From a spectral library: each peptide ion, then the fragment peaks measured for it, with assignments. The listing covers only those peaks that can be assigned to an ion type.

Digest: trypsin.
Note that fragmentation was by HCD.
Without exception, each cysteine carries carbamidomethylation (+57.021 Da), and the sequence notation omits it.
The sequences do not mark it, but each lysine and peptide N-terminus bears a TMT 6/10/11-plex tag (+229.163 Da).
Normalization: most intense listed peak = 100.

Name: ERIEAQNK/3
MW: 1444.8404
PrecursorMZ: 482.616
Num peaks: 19
112.09 10 Imm-R-17
230.17 100 cleaved tag
258.16 18 b2^2
359.21 10 b1
376.27 32 y1
379.22 14 b4^2
473.29 23 y2-17
478.77 13 b6^2
490.32 37 y2
498.28 43 b2-17
601.35 26 y3-17
611.37 46 b3-17
618.37 16 y3
689.41 19 y4
740.41 48 b4-17
757.44 11 b4
811.44 17 b5-17
828.47 9 b5
1070.57 9 b7
Confidence: 0.99

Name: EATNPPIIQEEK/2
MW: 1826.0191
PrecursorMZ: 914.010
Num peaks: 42
183.15 6 internal PI-28
211.14 5 internal PI
230.17 75 cleaved tag
308.19 13 internal PPI
331.22 20 a1
359.21 47 b1
376.27 34 y1
402.25 14 a2
421.28 13 internal PPII
430.25 35 b2
487.30 4 y2-18
503.30 13 a3
505.31 26 y2
513.28 7 b3-18
531.29 42 b3
543.32 4 y7^2
549.34 8 internal PPIIQ
591.85 24 y8^2
616.34 5 y3-18
617.34 28 a4
627.33 15 b4-18
628.31 10 b4-17
634.36 24 y3
645.34 100 b4
678.38 9 internal PPIIQE
742.39 19 b5
744.40 7 y4-18
745.39 9 y4-17
762.41 34 y4
875.50 34 y5
905.01 4 parent-18^2
905.50 9 parent-17^2
924.53 7 a7
952.52 14 b7
988.58 7 y6
1065.61 6 b8
1085.63 38 y7
1164.67 6 y8-18
1182.68 92 y8
1296.73 8 y9
1397.77 6 y10
1468.80 4 y11
Confidence: 0.99

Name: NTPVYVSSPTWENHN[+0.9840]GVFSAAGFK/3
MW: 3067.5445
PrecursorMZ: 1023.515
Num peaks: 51
110.07 100 Imm-H
120.08 10 Imm-F
136.07 28 Imm-Y
159.09 57 Imm-W
169.13 10 internal PV-28
171.11 8 internal TP-28
181.10 7 internal TP-18
197.13 13 internal PV
199.11 12 internal TP
224.11 6 internal NH-28
230.17 98 cleaved tag
252.11 14 internal NH
253.09 11 internal HN[+0.9840]
288.13 6 internal TW
316.13 6 internal WE
316.22 14 a1
344.21 56 b1
360.19 15 internal PVY
376.27 48 y1
417.26 40 a2
427.25 6 b2-18
445.26 77 b2
514.23 8 internal PTWE
523.34 23 y2
580.36 64 y3
613.38 26 a4
641.38 82 b4
651.40 53 y4
682.86 8 y11^2
722.43 36 y5
765.33 6 internal PTWENH
776.44 29 a5
804.44 99 b5
809.47 50 y6
875.51 11 a6
903.51 60 b6
956.53 54 y7
972.53 12 b7-18
990.54 42 b7
1049.57 11 a8
1055.60 11 y8
1059.56 27 b8-18
1077.57 40 b8
1112.62 88 y9
1210.63 6 y10-17
1227.65 52 y10
1257.66 9 b10-18
1275.67 17 b10
1364.71 10 y11
1461.74 6 b11
1590.79 7 b12
Confidence: 0.99

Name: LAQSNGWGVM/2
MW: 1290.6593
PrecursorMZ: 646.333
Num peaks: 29
150.06 40 y1
157.10 8 internal GV
159.09 100 Imm-W
216.11 4 internal GW-28
230.17 43 cleaved tag
244.11 12 internal GW
249.13 8 y2
315.26 15 a1
343.25 36 b1
386.29 6 a2
414.29 47 b2
514.35 13 a3
542.35 63 b3
601.38 7 a4
611.37 5 b4-18
629.38 29 b4
715.42 11 a5
725.41 11 b5-18
743.42 45 b5
772.45 14 a6
782.43 16 b6-18
783.42 4 b6-17
800.44 88 b6
958.52 32 a7
969.49 4 b7-17
986.52 14 b7
1015.55 4 a8
1026.51 7 b8-17
1043.54 27 b8
Confidence: 0.99

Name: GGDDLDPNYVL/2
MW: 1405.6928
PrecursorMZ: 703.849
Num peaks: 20
136.07 50 Imm-Y
184.11 5 internal PN-28
185.09 2 internal DP-28
212.10 26 internal PN
213.09 2 internal DP
229.12 1 internal DL
230.17 10 cleaved tag
231.17 3 y2
287.19 1 b1
327.13 1 internal DPN
375.16 5 internal PNY
459.24 7 b3
574.26 35 b4
659.35 1 a5
687.35 12 b5
784.36 3 b6-18
802.37 100 b6
899.42 2 b7
985.47 6 a8
1013.47 22 b8
Confidence: 0.99